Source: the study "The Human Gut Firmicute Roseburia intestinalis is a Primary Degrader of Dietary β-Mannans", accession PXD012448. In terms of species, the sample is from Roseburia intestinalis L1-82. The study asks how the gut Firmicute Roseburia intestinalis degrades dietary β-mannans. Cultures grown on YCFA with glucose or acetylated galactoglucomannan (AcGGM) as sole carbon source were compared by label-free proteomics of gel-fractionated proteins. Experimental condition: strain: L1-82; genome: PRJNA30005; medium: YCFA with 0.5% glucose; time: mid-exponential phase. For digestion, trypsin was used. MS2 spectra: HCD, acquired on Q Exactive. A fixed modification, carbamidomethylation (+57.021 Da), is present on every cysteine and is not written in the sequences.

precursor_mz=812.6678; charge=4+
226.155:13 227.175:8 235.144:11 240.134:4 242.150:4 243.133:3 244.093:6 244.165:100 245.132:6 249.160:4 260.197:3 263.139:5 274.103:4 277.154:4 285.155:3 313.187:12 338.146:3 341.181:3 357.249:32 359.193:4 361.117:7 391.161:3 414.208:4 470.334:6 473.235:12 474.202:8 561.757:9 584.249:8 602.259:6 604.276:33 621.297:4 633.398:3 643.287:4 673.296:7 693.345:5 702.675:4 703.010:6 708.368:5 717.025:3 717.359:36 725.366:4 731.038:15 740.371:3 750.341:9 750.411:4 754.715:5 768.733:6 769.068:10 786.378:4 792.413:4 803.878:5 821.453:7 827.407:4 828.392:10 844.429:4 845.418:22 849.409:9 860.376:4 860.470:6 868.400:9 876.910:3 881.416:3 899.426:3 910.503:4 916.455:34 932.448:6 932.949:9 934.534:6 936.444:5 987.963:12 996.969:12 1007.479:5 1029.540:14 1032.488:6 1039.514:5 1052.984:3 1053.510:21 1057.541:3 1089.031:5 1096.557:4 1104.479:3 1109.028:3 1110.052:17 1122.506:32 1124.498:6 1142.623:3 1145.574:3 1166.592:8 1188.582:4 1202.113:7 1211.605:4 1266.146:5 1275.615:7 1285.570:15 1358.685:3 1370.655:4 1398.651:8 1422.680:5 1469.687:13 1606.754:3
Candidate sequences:
1) YVSRDEVSADYIAHEKEILLAQIMNDPK [high, 99%]
Modifications: none | Calculated mass: 3246.6231 Da | Precursor error: +5.8 ppm | Intensity explained: 73% | Protein match: Elongation factor Ts (tsf, C7GBS4) | Residues: 197-224 | Species: Roseburia intestinalis
Interpreted peaks:
mz,ion
226.155,y2-H2O
227.175,internal IL
235.144,a2
242.150,internal QI
243.133,internal EI
244.165,y2
245.132,b2-H2O
249.160,internal YI-CO
263.139,b2
274.103,internal SAD
277.154,internal YI
313.187,internal LAQ
338.146,internal AHE
341.181,y3-H2O
359.193,y3
361.117,internal MND
414.208,y7-H2O 2+
473.235,y4
474.202,internal IMND
561.757,b10 2+
604.276,y5
621.297,b5
643.287,b11 2+
702.675,b18 3+
703.010,b18 3+ iso1
717.359,y6
740.371,b19 3+
750.341,b6
803.878,b14 2+
821.453,y14 2+
827.407,y7-H2O
828.392,y7-NH3
844.429,b22 3+
845.418,y7
849.409,b7
868.400,b15 2+
899.426,y8-NH3
916.455,y8
932.448,b16 2+
932.949,b16 2+ iso1
936.444,b8
987.963,b17-H2O 2+
996.969,b17 2+
1007.479,b9
1029.540,y9
1053.510,b18 2+
1110.052,b19 2+
1122.506,b10
1142.623,y10
1166.592,b20 2+
1202.113,b21 2+
1266.146,b22 2+
1285.570,b11
1370.655,a12
1398.651,b12
1469.687,b13
1606.754,b14